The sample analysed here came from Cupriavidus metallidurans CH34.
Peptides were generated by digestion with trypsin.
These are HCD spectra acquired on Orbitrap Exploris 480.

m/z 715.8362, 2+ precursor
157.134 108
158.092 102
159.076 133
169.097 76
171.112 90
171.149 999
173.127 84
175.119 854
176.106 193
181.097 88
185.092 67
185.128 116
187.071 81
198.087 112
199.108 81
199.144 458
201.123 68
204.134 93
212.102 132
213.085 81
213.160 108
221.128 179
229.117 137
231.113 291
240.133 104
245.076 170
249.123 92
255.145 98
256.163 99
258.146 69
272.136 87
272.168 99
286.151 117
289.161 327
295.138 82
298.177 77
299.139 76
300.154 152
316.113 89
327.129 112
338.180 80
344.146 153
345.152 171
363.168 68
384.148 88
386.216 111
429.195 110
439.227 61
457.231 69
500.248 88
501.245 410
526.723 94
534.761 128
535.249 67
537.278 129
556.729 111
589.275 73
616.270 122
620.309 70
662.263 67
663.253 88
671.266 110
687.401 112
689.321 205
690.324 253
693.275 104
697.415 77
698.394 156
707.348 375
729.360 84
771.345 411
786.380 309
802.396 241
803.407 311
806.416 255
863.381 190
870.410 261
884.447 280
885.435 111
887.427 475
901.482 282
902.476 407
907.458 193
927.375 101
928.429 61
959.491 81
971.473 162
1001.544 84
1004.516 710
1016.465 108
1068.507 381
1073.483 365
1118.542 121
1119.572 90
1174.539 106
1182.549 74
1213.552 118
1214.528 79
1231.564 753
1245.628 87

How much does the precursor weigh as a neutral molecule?
Taking the proton mass 1.00728 off the m/z and then multiplying by 2 gives 1429.658 Da.

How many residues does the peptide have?
The peptide has 12 residues.

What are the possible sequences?
FTNPTVSM(+15.99)FQSR
Certainty: 0.90

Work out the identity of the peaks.
y1-NH3 = 158.09 | y1 = 175.12 | a2 = 221.13 | b2-H2O = 231.11 | b2 = 249.12 | b3-H2O = 345.15 | b3 = 363.17 | y9²⁺ = 534.76 | y4 = 537.28 | y6-CH4SO = 707.35 | b7-H2O = 729.36 | y6 = 771.35 | y7-CH4SO = 806.42 | y7 = 870.41 | y8-CH4SO = 907.46 | y8 = 971.47 | y9-CH4SO = 1004.52 | y9 = 1068.51 | y10 = 1182.55
Probably co-isolated: VVGTGETGLDYYR, charge 2, m/z 715.35; its peaks: b2 = 199.14 | b3 = 256.16 | y2 = 338.18 | y3 = 501.25 | y4 = 616.27 | y6 = 786.38 | y7 = 887.43 | y8 = 1016.47 | y9 = 1073.48 | y10 = 1174.54 | y11 = 1231.56